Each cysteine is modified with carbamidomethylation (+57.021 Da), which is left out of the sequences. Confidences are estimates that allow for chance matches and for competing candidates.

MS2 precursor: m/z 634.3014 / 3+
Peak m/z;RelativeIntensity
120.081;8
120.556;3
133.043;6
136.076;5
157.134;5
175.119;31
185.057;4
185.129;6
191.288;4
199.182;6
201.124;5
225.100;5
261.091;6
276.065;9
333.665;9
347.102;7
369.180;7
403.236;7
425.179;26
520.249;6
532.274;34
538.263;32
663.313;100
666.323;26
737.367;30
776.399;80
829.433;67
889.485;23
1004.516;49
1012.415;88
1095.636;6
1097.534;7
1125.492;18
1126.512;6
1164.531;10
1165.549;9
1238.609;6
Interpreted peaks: 175.119 y1 +R, 403.236 y3 +ID, 532.274 y4 +E, 663.313 y5 +M, 776.399 y6 +L, 889.485 y7 +L, 1004.516 y8 +D, 1164.531 y9 +C, 225.100 b2 +HS, 425.179 b4 +AE, 538.263 b5 +I, 666.323 b6 +Q, 333.665 b6++, 737.367 b7 +A, 369.180 b7++, 1012.415 b9 +CD, 1125.492 b10 +L, 520.249 b5-H2O, 261.091 internal ME, 276.065 internal CD, 347.102 internal ACD, 133.043 imm C(cam)
Likeliest peptide: HSAEIQACDLLMEIDR, 99%
Theoretical neutral mass: 1899.8819 Da
Explained intensity: 81%
Cleavages seen: 12 of 15
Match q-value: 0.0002
Order not fixed by the main ion series: H1-S2, A3-E4, I14-D15

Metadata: The study covers Spodoptera frugiperda and Trichoplusia ni. Experimental condition: strain: High Five; material: cells; extract: tryptic peptides, high pH reversed-phase prefractionated; method: MaxQuant Andromeda peak list, HCD FTMS. Digested with trypsin. Note that fragments of known charge are reported as if singly charged.